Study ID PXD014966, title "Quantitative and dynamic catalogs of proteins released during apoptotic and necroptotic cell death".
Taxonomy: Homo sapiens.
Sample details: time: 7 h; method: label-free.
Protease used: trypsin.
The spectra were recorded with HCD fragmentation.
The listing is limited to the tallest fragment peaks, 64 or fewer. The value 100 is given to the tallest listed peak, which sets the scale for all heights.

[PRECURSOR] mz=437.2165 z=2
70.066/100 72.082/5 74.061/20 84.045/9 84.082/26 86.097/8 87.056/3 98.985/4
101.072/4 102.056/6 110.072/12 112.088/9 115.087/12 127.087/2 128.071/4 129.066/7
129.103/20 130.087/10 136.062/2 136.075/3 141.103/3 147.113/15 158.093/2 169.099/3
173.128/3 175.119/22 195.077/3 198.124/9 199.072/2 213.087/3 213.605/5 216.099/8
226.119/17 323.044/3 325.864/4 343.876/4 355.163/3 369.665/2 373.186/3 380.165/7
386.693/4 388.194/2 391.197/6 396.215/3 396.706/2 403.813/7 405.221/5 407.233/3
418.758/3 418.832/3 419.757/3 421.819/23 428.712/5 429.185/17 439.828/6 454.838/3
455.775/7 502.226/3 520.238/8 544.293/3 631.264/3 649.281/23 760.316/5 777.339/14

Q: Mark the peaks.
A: 84.082 is imm. K-NH3, 74.061 is a1, 129.103 is y1-H2O, 147.113 is y1, 110.072 is imm. H, 130.087 is y1-NH3, 216.099 is b2, 86.097 is imm. L/I, 405.221 is prec-CH4SO²⁺, 386.693 is y6²⁺, 544.293 is y4, 87.056 is imm. N, 407.233 is y3, 355.163 is b6-H2O²⁺, 199.072 is b2-NH3

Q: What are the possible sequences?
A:
1) TNNHM(ox)LK (confidence 98%)

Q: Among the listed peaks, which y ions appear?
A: y1, y3, y4 and y6.

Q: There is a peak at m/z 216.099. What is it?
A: The ion at m/z 216.099 is b2, corresponding to the first 2 residues (TN), charge 1+.